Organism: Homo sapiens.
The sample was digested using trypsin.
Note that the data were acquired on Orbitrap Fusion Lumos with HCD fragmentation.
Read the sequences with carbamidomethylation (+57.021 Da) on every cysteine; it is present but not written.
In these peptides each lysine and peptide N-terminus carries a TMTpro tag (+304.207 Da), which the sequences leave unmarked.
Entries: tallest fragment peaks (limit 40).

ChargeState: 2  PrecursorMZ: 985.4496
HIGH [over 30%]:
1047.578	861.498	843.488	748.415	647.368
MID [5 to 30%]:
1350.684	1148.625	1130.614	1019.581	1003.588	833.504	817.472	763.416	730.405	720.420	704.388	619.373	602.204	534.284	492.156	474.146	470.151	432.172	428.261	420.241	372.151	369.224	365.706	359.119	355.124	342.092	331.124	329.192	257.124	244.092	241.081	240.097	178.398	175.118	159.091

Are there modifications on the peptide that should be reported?
No, none.

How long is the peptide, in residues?
It has 14 residues.

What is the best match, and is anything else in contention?
DNLTLWTSDQQDDD - secure

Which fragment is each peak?
m/z 861.498: b(5)
m/z 748.415: b(4)
m/z 1047.578: b(6)
m/z 647.368: b(3)
m/z 843.488: b(5)-H2O
m/z 730.405: b(4)-H2O
m/z 1019.581: a(6)
m/z 534.284: b(2)
m/z 244.092: int. DQ
m/z 1148.625: b(7)
m/z 1350.684: b(9)
m/z 833.504: a(5)
m/z 159.091: imm(W)
m/z 420.241: b(1)
m/z 474.146: y(4)-H2O
m/z 619.373: a(3)
m/z 1130.614: b(7)-H2O
m/z 331.124: int. SDQ
m/z 372.151: int. DQQ
m/z 602.204: y(5)-H2O
m/z 492.156: y(4)
m/z 720.420: a(4)
m/z 359.119: int. QDD
m/z 432.172: int. TSDQ
m/z 257.124: int. QQ

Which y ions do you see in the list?
y4.

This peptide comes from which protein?
14-3-3 protein gamma (YWHAG, P61981), residues 228 to 241.

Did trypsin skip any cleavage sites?
None present.

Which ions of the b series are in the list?
b1, b2, b3, b4, b5, b6, b7 and b9.